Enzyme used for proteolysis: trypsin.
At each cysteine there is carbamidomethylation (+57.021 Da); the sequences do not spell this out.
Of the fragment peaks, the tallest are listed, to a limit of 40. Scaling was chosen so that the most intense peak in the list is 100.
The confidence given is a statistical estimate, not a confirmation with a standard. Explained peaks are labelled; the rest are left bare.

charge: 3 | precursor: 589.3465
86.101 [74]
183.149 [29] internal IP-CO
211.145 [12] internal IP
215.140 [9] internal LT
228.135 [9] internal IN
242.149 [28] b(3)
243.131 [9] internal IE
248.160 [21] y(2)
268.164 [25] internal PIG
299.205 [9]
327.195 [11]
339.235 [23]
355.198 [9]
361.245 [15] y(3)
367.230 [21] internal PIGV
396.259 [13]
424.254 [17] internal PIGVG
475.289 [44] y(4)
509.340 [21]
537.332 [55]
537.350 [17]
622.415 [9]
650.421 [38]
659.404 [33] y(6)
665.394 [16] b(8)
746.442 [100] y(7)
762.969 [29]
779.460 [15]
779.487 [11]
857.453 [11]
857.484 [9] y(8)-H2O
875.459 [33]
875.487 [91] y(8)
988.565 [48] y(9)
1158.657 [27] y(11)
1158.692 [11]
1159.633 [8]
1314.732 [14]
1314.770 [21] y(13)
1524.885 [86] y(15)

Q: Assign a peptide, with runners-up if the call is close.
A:
- GAIPIGVGLIESAINLTK (prob. 99%)

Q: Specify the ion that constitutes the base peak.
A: The ion y(7) accounts for m/z 746.442: the last 7 residues (SAINLTK), charge 1+.

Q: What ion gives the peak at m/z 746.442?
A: What appears at m/z 746.442 is y(7), namely the last 7 residues (SAINLTK), charge 1+.